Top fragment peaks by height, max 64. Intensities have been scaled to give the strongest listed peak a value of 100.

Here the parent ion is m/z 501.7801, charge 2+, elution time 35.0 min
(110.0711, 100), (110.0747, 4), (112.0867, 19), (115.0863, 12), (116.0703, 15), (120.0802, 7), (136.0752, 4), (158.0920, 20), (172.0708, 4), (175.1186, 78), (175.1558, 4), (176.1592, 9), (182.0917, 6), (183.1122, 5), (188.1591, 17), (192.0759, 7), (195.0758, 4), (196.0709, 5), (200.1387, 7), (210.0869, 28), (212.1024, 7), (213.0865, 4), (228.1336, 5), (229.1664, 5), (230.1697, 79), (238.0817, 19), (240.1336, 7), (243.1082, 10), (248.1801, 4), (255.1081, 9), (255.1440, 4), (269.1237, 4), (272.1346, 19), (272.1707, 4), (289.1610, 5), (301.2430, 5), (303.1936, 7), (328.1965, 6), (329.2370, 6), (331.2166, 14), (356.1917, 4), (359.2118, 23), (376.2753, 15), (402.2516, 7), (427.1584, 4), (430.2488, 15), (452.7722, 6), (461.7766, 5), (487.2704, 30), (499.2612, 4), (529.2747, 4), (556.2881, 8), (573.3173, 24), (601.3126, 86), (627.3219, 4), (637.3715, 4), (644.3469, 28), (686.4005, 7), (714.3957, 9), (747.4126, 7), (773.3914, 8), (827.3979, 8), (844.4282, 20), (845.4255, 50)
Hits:
* (tmt)-EAGNINR - 98%
PTMs: a TMT 6/10/11-plex tag on the N-terminus; Formula: C38[13C]4H72N13[15N]O14; Share of listed intensity explained: 51%; Protein: Kinesin-like protein KIF15 (KIF15, Q9NS87); Location: 284-290; Observed mass: 1001.546 Da; Stretches of unproven order: none
Matched peaks:
imm R-NH3 112.0867
y1-NH3+ 158.0920
y1+ 175.1186
tag ion 230.1697
internal-AGN 243.1082
y2-NH3+ 272.1346
y2+ 289.1610
a1+ 331.2166
internal-AGNI 356.1917
b1+ 359.2118
b2+ 430.2488
b3+ 487.2704
y4-NH3+ 499.2612
y5-NH3+ 556.2881
a4+ 573.3173
b4+ 601.3126
y6-NH3+ 627.3219
y6+ 644.3469
a5+ 686.4005
b5+ 714.3957

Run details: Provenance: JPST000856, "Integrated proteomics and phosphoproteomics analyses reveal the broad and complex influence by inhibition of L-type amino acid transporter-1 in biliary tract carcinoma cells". The sample originates from Homo sapiens. Sample details: strain: KKU-100; material: biliary tract cancer cells; extract: whole proteome. Protease: trypsin. The instrument used was Q Exactive.